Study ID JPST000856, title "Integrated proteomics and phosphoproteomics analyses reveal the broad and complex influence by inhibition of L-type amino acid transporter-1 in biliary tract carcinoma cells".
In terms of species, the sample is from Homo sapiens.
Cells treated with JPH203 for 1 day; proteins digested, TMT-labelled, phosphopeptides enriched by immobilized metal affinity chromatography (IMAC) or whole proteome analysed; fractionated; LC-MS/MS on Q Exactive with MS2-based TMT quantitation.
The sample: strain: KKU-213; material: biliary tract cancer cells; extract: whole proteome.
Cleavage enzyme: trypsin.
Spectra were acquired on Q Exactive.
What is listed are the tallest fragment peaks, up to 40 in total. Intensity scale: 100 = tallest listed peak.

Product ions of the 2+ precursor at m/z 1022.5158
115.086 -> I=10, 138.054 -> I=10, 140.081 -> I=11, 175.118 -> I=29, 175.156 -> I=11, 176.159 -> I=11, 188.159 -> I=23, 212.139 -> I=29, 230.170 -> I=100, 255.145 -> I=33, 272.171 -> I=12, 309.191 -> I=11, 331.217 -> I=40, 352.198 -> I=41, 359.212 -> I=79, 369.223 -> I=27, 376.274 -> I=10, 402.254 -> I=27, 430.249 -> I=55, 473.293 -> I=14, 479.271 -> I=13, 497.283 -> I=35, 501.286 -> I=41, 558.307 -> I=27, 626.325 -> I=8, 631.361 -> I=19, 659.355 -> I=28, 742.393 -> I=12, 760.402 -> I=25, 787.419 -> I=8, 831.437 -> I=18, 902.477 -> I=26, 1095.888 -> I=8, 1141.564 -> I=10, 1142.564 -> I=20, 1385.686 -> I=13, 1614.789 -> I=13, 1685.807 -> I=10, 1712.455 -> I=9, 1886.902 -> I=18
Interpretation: [TMT6plex]-EAAGTTAAAGTGGATEQPPR with an M+1 precursor
Match confidence: highly likely
PTMs: a TMT 6/10/11-plex tag on the N-terminus
Chemical formula: C81[13C]4H140N25[15N]O32
Backbone bonds with an ion: 13 of 19
Residues the ladder does not order: A9-T15
Peak labels: 175.118 [y1+], 272.171 [y2+], 369.223 [y3+], 497.283 [y4+], 626.325 [y5+], 1141.564 [y12+], 359.212 [b1+], 430.249 [b2+], 501.286 [b3+], 558.307 [b4+], 659.355 [b5+], 760.402 [b6+], 831.437 [b7+], 902.477 [b8+], 255.145 [y2-NH3+], 352.198 [y3-NH3+], 479.271 [y4-H2O+], 742.393 [b6-H2O+], 331.217 [a1+], 402.254 [a2+], 473.293 [a3+], 631.361 [a5+], 230.170 [intact tag], 1142.564 [y12+ isotope]